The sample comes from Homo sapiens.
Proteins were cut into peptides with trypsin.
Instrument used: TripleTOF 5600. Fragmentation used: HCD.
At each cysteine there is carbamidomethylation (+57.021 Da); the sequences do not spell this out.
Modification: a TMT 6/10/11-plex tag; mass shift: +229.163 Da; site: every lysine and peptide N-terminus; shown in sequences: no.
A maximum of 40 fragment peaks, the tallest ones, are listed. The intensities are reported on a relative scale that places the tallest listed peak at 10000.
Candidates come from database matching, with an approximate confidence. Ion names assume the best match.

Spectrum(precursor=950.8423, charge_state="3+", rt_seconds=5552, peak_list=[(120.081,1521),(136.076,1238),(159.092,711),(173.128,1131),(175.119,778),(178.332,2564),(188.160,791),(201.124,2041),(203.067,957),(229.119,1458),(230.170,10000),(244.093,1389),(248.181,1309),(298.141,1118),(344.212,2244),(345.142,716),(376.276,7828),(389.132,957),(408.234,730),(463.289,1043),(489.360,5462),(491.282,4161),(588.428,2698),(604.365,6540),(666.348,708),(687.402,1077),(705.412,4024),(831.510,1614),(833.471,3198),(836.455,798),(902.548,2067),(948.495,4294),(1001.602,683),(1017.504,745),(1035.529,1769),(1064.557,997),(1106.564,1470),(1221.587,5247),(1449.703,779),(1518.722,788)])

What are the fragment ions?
{"376.28": "y1 +K", "489.36": "y2 +L", "588.43": "y3 +V", "831.51": "y5 +NE", "902.55": "y6 +A", "344.21": "b1 +N", "491.28": "b2 +F", "604.37": "b3 +L", "705.41": "b4 +T", "833.47": "b5 +Q", "948.50": "b6 +D", "1035.53": "b7 +S", "1106.56": "b8 +A", "1221.59": "b9 +D", "1449.70": "b11 +LD", "1064.56": "y18-H2O(2+)", "687.40": "b4-H2O", "1518.72": "b12-H2O", "463.29": "a2", "173.13": "int SI-CO", "201.12": "int SI", "203.07": "int DS", "229.12": "int DL", "244.09": "int QD", "345.14": "int TQD", "389.13": "int DSAD", "120.08": "F immonium", "230.17": "tag ion"}

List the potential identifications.
NFLTQDSADLDSIEAVANEVLK
Probability: 0.99
Other candidates: none close

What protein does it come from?
Laminin subunit beta-1 (LAMB1, P07942), residues 1509 to 1530.

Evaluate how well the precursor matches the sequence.
Calc. m/z 950.8427, error -0.5 ppm.

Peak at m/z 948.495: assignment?
At m/z 948.495 the ion is b6, which denotes the first 6 residues (NFLTQD), charge 1+.

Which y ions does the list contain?
y1, y2, y3, y5 and y6.